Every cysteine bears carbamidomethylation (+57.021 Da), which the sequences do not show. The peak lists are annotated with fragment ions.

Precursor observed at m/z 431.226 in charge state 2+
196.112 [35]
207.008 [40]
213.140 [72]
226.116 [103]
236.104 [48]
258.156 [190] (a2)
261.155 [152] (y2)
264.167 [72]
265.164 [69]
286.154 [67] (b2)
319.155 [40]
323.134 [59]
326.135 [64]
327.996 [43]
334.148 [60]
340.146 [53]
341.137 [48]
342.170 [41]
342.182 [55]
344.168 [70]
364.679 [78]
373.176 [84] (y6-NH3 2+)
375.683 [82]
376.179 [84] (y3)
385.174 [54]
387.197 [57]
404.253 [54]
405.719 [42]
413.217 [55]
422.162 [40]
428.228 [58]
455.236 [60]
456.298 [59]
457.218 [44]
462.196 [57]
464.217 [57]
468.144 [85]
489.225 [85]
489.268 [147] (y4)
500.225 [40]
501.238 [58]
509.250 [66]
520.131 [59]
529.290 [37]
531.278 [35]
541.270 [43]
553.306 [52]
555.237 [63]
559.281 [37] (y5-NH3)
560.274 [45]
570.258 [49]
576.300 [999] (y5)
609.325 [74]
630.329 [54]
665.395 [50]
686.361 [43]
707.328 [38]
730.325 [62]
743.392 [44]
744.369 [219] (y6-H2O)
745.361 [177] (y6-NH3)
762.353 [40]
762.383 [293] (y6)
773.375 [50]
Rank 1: VWSLDNK 99%
Mods: none; Molecular formula: C39H60N10O12; Monoisotopic mass: 860.4392 Da; Explained intensity: 45%; Backbone bonds with an ion: 5 of 6; Measured neutral mass: 860.437 Da; Specificity: one end was not made by the enzyme; Order not shown by the fragments: N6-K7

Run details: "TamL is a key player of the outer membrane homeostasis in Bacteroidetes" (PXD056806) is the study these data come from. The sample was prepared from Flavobacterium johnsoniae. Sample details: medium: CYE medium. The enzyme used for digestion was trypsin. These spectra were measured on timsTOF Pro.